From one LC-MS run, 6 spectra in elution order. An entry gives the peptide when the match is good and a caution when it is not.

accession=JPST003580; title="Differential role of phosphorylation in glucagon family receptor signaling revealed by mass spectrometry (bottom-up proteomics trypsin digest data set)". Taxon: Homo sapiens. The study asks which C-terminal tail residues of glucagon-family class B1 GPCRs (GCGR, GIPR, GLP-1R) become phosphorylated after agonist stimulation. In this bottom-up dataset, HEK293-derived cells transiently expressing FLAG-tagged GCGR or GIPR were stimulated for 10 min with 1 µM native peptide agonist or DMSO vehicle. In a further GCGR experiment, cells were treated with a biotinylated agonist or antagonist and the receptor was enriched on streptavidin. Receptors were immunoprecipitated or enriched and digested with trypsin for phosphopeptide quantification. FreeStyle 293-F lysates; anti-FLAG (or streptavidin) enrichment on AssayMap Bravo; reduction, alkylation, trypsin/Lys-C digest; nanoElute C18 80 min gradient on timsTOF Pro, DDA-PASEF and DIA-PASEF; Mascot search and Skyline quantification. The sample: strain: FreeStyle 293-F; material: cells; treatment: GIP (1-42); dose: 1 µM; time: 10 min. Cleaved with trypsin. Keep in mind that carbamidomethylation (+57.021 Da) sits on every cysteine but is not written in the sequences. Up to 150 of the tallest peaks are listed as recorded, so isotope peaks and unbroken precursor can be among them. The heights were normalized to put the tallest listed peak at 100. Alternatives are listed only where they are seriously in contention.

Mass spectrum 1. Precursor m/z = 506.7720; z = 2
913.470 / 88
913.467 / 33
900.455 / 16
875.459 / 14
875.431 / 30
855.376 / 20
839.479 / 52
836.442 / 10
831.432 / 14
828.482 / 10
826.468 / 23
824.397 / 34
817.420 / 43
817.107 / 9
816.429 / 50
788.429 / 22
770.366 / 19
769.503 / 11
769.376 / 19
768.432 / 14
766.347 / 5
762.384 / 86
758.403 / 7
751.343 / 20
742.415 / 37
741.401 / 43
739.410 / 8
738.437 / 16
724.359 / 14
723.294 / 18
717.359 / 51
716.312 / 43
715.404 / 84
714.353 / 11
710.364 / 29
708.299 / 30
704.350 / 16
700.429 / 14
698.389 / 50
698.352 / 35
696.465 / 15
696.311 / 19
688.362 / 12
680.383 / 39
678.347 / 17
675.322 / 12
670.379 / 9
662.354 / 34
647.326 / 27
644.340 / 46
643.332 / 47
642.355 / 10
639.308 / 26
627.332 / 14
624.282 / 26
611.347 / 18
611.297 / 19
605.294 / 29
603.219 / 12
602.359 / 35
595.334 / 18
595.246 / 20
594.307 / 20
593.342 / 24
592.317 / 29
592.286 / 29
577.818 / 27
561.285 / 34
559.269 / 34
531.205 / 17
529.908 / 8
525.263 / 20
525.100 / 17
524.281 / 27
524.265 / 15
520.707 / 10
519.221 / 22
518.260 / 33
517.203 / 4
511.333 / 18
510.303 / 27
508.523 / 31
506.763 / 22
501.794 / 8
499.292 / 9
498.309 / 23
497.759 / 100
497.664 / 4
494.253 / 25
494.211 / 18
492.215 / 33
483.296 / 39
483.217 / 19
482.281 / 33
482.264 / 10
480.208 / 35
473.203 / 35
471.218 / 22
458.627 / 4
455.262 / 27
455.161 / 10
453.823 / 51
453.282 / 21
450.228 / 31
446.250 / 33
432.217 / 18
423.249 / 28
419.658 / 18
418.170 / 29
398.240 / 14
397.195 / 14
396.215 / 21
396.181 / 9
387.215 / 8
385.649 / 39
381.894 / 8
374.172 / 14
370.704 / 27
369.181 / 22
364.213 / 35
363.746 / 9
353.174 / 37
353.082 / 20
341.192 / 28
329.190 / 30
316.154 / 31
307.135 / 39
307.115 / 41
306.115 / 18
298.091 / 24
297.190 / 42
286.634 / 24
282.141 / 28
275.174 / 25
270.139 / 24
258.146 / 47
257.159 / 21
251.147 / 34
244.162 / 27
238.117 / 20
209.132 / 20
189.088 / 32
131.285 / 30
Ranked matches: not identified

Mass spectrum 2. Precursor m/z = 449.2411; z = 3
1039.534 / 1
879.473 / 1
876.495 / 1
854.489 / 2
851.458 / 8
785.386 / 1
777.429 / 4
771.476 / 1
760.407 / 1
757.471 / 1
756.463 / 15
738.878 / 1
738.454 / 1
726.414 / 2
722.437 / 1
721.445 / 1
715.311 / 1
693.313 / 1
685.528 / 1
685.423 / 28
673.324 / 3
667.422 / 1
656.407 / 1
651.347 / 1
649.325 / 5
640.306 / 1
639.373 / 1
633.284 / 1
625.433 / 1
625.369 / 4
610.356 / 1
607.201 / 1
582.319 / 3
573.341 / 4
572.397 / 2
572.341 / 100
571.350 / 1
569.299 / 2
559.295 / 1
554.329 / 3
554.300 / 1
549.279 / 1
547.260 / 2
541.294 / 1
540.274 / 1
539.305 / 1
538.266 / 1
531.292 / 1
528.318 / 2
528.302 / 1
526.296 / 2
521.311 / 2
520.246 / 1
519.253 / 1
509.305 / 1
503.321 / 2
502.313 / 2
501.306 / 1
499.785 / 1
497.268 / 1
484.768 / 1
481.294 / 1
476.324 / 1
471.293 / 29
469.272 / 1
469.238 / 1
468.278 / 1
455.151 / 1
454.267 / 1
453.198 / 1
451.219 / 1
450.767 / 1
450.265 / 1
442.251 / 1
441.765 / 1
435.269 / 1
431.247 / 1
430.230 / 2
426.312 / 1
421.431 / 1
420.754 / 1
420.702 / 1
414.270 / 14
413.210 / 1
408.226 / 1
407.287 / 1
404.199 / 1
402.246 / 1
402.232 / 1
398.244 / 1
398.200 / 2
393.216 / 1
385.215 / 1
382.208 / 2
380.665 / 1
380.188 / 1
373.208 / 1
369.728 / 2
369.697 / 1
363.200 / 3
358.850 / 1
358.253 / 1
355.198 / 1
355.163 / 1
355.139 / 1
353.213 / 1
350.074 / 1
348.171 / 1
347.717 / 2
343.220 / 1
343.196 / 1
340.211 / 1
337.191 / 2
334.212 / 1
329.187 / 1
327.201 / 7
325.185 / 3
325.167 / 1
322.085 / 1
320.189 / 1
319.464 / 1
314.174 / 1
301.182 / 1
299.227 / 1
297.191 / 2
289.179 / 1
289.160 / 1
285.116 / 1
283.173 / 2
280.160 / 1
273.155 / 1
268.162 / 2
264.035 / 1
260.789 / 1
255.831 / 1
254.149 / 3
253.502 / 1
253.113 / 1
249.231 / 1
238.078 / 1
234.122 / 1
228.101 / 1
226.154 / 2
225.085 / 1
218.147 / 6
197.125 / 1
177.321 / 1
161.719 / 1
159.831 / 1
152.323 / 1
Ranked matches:
#1 GEMKGSAITGPVAK - 90%
Explained peaks:
218.147,y2
254.149,int. GPV
273.155,int. KGS
325.185,int. GPVA
334.212,y7-H2O 2+
343.196,int. AITG
343.220,y7 2+
355.198,int. TGPV
369.728,y8-H2O 2+
373.208,int. SAIT
404.199,int. MKGS
414.270,y4
442.251,y10-NH3 2+
454.267,y5-NH3
471.293,y5
554.329,y6-H2O
572.341,y6
573.341,y6 M+1
667.422,y7-H2O
685.423,y7
738.454,y8-H2O
756.463,y8
757.471,y8 M+1

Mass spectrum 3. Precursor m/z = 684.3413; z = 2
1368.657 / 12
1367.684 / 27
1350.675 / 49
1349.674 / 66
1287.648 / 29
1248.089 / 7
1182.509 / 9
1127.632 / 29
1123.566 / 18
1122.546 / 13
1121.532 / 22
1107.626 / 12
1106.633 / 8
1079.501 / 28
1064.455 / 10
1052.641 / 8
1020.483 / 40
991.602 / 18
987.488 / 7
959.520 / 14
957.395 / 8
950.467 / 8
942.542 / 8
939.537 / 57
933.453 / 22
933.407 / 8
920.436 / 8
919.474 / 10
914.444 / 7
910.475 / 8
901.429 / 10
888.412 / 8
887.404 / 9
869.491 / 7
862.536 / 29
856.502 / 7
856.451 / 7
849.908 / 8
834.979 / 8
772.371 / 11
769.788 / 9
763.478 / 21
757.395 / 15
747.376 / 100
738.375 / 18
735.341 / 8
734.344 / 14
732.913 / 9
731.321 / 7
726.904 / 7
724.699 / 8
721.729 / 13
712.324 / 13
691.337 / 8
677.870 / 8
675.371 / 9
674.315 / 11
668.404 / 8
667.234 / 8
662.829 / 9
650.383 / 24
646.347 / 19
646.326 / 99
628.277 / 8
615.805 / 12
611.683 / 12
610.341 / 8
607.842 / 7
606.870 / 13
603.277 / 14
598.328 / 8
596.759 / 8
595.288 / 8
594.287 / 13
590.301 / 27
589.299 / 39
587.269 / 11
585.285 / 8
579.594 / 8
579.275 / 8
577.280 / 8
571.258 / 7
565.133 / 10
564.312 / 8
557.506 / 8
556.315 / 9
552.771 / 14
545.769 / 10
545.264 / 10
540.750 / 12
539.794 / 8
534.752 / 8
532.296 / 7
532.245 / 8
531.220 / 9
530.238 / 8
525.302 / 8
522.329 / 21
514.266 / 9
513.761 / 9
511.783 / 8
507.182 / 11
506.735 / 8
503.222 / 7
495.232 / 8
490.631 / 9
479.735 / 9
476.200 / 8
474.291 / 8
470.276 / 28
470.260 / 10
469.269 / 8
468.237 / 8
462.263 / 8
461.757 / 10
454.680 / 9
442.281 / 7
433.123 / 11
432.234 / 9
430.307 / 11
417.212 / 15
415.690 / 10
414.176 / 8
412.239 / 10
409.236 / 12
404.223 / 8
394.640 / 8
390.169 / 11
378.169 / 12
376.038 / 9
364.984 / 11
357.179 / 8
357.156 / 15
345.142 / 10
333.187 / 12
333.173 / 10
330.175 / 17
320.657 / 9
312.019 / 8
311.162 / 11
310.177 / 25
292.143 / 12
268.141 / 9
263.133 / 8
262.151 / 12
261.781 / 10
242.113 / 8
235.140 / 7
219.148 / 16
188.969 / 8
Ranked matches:
#1 VFTSWTGGGAAASR - 99%
Explained peaks:
219.148,a2
262.151,y2
333.187,y3
404.223,y4
417.212,b4-H2O
589.299,y7
590.301,y7 M+1
646.326,y8
747.376,y9
933.453,y10
1020.483,y11
1121.532,y12

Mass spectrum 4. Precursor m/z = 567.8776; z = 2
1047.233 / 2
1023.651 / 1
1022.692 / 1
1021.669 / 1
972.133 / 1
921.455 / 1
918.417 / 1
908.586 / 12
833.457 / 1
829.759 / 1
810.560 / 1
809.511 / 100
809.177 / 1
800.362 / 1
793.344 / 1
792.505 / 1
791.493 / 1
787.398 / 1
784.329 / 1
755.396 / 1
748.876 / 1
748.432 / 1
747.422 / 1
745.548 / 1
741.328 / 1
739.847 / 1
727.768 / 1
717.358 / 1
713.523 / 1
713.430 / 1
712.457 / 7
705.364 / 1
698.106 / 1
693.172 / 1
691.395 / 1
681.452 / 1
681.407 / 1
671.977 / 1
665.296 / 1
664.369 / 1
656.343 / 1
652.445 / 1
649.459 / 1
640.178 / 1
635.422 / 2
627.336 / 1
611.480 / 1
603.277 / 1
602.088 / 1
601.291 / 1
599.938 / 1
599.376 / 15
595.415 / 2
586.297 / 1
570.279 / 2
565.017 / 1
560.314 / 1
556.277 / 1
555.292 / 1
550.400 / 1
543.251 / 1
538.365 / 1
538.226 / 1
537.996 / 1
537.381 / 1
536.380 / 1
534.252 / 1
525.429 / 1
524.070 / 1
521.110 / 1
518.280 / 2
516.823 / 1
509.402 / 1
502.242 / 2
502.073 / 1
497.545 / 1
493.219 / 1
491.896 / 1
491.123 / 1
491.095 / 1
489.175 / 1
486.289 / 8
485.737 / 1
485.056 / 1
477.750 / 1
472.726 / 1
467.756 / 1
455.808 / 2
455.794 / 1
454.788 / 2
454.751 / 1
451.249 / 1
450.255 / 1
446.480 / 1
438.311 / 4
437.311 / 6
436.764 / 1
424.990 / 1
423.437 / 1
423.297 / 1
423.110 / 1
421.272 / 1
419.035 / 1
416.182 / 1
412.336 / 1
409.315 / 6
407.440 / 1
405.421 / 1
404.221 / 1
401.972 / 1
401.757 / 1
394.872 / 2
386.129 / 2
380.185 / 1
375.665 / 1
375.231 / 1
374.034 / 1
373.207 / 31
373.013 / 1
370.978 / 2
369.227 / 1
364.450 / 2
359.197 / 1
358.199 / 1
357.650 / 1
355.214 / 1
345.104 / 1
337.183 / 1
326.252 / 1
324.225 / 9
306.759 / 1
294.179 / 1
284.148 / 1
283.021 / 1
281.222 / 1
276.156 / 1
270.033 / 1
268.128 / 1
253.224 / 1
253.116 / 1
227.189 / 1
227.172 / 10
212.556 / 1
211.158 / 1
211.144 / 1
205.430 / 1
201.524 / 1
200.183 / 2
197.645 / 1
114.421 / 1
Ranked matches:
#1 LLVPILLPEK - 99%
Explained peaks:
211.144,int. PI
227.172,b2
276.156,y2
324.225,int. PIL
373.207,y3
423.297,b4
437.311,int. PILL
438.311,int. PILL M+1
454.788,y8 2+
486.289,y4
536.380,b5
599.376,y5
649.459,b6
712.457,y6
791.493,y7-H2O
809.511,y7
908.586,y8
1021.669,y9

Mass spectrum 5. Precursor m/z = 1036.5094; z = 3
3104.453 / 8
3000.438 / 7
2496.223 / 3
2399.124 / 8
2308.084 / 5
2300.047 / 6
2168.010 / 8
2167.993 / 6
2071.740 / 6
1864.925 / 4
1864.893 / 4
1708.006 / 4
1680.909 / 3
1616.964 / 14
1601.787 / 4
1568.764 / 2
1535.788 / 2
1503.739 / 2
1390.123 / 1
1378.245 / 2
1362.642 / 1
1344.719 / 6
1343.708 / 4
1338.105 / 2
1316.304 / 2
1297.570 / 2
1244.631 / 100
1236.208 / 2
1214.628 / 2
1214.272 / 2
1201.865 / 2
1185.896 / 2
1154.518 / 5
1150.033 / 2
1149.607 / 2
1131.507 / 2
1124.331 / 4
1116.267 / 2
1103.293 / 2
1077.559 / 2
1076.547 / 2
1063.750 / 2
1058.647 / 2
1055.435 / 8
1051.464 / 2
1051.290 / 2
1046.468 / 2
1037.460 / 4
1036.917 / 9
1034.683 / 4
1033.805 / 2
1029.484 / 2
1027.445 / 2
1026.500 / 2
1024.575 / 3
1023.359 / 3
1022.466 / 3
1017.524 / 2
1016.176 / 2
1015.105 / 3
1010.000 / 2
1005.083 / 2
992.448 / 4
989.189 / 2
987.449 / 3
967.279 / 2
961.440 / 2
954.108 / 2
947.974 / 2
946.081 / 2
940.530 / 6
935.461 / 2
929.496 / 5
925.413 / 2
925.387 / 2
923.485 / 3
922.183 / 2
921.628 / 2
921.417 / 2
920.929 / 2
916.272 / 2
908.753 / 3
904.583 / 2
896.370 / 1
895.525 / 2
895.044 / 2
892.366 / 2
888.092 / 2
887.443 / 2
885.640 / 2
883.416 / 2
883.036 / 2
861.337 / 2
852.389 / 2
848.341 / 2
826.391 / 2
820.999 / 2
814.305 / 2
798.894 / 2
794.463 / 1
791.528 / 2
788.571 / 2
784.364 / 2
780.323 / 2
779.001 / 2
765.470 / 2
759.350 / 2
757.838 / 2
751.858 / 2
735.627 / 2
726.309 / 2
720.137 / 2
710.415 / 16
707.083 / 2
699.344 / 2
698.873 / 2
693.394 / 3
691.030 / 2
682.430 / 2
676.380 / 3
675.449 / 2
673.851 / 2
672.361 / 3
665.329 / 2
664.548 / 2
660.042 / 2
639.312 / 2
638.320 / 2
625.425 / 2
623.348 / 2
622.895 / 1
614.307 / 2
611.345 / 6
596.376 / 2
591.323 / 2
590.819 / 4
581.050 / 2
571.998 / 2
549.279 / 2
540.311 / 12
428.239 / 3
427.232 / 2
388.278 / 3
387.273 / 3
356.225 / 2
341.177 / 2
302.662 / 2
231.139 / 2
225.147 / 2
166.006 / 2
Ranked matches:
#1 NIAQIAVVMGSCTAGGAYVPAM[Oxidation]ADENIIVR - 90%
Explained peaks:
387.273,y3
427.232,b4
540.311,b5
611.345,b6
614.307,y11-NH3 2+
672.361,y12 2+
682.430,a7
693.394,b7-NH3
710.415,b7
923.485,b9-NH3
929.496,y8
940.530,b9
1076.547,y9
1077.559,y9 M+1
1150.033,y22 2+
1244.631,b12
1343.708,y12
1344.719,y12 M+1
1601.787,b17
2168.010,y21

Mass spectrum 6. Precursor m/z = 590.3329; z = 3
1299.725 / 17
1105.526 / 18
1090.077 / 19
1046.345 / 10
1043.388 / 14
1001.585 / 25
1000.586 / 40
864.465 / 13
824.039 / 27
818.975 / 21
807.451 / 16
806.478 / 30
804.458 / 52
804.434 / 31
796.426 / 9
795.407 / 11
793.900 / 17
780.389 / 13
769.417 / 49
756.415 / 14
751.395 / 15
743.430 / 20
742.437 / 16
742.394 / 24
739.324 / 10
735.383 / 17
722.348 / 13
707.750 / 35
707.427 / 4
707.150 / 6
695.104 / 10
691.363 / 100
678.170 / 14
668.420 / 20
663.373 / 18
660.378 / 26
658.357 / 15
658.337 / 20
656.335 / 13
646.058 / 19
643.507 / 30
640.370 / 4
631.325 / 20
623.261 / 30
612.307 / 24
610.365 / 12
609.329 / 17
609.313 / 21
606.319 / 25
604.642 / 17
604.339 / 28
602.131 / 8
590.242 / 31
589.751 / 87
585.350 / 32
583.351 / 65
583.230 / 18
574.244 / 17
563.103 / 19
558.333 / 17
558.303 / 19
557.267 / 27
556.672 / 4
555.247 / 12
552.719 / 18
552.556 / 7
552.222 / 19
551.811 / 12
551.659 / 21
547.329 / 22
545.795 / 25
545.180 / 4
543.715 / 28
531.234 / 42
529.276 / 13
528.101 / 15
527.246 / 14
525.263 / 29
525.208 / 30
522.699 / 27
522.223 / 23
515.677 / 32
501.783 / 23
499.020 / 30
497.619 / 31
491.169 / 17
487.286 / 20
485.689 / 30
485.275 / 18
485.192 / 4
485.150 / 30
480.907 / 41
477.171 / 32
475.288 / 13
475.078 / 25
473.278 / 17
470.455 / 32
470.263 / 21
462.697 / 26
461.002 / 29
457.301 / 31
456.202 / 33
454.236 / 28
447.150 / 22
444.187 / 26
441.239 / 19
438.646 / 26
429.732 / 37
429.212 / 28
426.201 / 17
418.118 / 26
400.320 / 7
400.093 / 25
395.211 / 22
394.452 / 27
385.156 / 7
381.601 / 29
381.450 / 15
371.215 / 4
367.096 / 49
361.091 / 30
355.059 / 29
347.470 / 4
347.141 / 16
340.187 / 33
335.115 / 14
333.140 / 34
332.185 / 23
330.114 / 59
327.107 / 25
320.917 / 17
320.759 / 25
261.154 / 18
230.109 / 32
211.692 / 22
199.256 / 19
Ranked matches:
#1 VIQEIWPVLSETLNK - 90%
Explained peaks:
261.154,y2
470.263,b4
475.288,y4
583.351,b5
604.339,y5
691.363,y6
769.417,b6
804.458,y7
1000.586,y9
1001.585,y9 M+1
1299.725,y11